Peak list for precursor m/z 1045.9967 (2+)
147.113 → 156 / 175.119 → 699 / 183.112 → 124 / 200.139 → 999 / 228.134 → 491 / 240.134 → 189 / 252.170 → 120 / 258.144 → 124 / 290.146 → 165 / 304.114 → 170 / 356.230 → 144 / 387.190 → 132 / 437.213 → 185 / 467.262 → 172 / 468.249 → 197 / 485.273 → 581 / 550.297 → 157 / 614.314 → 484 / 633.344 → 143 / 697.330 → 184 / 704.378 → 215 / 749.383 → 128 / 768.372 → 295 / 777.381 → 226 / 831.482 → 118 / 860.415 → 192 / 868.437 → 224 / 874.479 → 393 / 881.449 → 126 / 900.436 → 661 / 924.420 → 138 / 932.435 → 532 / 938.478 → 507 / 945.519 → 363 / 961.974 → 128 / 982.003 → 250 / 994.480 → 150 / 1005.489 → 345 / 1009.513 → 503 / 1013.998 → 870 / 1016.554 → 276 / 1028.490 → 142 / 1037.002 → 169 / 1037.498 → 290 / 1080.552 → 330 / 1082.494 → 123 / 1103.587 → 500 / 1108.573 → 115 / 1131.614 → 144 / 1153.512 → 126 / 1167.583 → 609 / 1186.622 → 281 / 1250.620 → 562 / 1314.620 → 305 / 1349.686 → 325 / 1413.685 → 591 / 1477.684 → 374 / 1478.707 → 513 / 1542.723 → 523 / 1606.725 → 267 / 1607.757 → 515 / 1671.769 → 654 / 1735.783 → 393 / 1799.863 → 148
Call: NIKEEYM(ox)SAAGLAM(ox)LFDR
Certainty: 65%
Other contenders: NIKEEYM(ox)SAAGLSMLFDR, 30%
Different peptides fit this precursor.
What each peak is, assuming the first: 200.139 a_2; 1013.998 precursor-CH4SO²⁺; 175.119 y_1; 900.436 y_16-CH4SO²⁺; 1671.769 y_15-CH4SO; 1167.583 y_11; 1413.685 y_13-CH4SO; 485.273 b_4; 1250.620 y_12-CH4SO; 932.435 y_16²⁺; 1542.723 y_14-CH4SO; 938.478 y_8; 1009.513 y_9; 1103.587 y_11-CH4SO; 228.134 b_2; 614.314 b_5; 1735.783 y_15; 874.479 y_8-CH4SO; 1477.684 y_13; 945.519 y_9-CH4SO; 1080.552 y_10; 1314.620 y_12; 768.372 y_6; 1037.498 precursor-H2O²⁺ 13C; 1016.554 y_10-CH4SO; 1606.725 y_14; 777.381 b_6; 704.378 y_6-CH4SO; 468.249 b_4-NH3; 860.415 b_7-CH4SO; 240.134 internal KE-H2O; 437.213 y_3; 697.330 y_5; 467.262 b_4-H2O; 1037.002 precursor-H2O²⁺; 290.146 y_2; 550.297 y_4; 1799.863 y_16-CH4SO; 356.230 b_3; 924.420 b_7; 387.190 internal KEE; 749.383 a_6; 881.449 y_7; 1153.512 b_10; 258.144 internal KE

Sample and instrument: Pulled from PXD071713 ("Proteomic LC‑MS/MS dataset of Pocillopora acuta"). The sample originates from Pocillopora acuta. Sample conditions: material: whole larvae (pool of 10); time: stage 4 settler. Cleavage enzyme: trypsin. Instrument = Q Exactive HF; fragmentation = HCD.